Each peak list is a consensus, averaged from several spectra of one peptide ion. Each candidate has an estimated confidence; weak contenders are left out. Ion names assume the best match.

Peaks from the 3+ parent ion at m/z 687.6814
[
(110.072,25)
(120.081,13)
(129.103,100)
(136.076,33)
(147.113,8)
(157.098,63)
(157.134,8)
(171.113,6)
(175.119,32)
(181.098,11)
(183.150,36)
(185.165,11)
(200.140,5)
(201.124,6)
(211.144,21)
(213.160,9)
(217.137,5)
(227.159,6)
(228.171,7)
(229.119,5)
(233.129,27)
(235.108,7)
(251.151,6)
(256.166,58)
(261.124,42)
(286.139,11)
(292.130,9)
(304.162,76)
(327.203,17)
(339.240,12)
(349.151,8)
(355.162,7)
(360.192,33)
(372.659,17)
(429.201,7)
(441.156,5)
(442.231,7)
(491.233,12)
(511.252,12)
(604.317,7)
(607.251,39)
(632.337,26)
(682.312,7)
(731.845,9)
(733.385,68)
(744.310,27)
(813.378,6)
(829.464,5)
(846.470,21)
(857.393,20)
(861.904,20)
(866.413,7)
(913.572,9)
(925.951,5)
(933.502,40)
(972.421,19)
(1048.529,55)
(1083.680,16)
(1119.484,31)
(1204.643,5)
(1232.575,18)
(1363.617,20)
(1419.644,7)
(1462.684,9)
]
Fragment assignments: 175.119: y1 +R, 304.162: y2 +E, 607.251: y5 +GMD, 744.310: y6 +H, 372.659: y6++, 857.393: y7 +L, 429.201: y7++, 972.421: y8 +D, 1119.484: y9 +F, 1232.575: y10 +L, 1363.617: y11 +M, 682.312: y11++, 1462.684: y12 +V, 731.845: y12++, 813.378: y13++ +Y, 861.904: y14++ +P, 925.951: y15++ +K, 211.144: b2 +LP, 339.240: b3 +K, 829.464: b7, 1204.643: b10 +LFD, 183.150: a2, 360.192: internal PYV, 441.156: internal HGMD, 491.233: internal PYVM, 604.317: internal PYVML, 110.072: H immonium, 120.081: F immonium, 136.076: Y immonium
Assignment: LPKPYVMLFDLHGMDER
Probability: 0.99
PTMs: none
Chemical formula: C94H145N23O25S2
Calculated monoisotopic mass: 2060.0223 Da
Share of listed intensity explained: 44%
Backbone bonds with an ion: 13 of 16
From protein: NADH-quinone oxidoreductase subunit C/D (nuoC, P33599)
Species: Escherichia coli
Residues the ladder does not order: L1-P2, G13-D15

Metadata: Taxonomy: Escherichia coli. MS2 fragmentation method: HCD.